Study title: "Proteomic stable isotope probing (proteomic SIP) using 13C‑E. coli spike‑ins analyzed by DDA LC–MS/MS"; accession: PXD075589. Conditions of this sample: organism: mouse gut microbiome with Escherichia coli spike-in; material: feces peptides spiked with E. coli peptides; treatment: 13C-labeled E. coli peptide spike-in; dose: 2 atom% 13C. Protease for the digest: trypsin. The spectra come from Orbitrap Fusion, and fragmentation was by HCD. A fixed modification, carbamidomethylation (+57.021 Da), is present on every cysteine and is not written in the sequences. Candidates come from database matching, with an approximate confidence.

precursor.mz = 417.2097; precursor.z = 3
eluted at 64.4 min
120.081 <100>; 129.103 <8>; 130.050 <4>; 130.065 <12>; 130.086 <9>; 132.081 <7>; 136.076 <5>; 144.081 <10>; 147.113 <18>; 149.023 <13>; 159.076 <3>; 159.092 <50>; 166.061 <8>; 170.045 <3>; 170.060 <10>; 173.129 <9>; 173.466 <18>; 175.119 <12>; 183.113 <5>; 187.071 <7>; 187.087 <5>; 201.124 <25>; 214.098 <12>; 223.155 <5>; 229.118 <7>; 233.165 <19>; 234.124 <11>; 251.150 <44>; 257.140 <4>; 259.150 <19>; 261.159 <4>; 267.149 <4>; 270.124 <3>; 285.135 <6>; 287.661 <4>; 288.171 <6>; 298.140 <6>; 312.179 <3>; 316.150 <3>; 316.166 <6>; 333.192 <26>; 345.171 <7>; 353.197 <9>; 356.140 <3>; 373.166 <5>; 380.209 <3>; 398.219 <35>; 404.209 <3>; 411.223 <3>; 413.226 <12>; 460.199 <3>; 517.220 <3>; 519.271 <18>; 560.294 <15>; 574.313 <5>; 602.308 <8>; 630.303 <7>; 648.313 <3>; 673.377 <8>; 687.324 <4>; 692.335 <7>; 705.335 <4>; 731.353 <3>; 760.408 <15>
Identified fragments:
| m/z | ion |
|---|---|
| 147.113 | y1 |
| 333.192 | y2 |
| 519.271 | y3 |
| 648.313 | y4 |
| 705.335 | y5 |
| 251.150 | b2 |
| 398.219 | b3 |
| 602.308 | b5 |
| 731.353 | b6 |
| 129.103 | y1-H2O |
| 130.086 | y1-NH3 |
| 316.166 | y2-NH3 |
| 630.303 | y4-H2O |
| 316.150 | y4-NH3^2 |
| 687.324 | y5-H2O |
| 380.209 | b3-H2O |
| 223.155 | a2 |
| 574.313 | a5 |
| 159.076 | int(GE-CO) |
| 187.071 | int(GE) |
| 257.140 | int(HF-CO) |
| 285.135 | int(HF) |
| 345.171 | int(WW-CO) |
| 373.166 | int(WW) |
| 120.081 | immonium F |
| 159.092 | immonium W |
Matches:
#1 LHFFGEWWK: 99%
Elemental formula: C65H80N14O12
Theoretical neutral mass: 1248.6080 Da
Precursor error: -0.6 ppm
Cleavages seen: 7 of 8
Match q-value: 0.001
Observed mass: 1248.607 Da
Order not shown by the fragments: L1-H2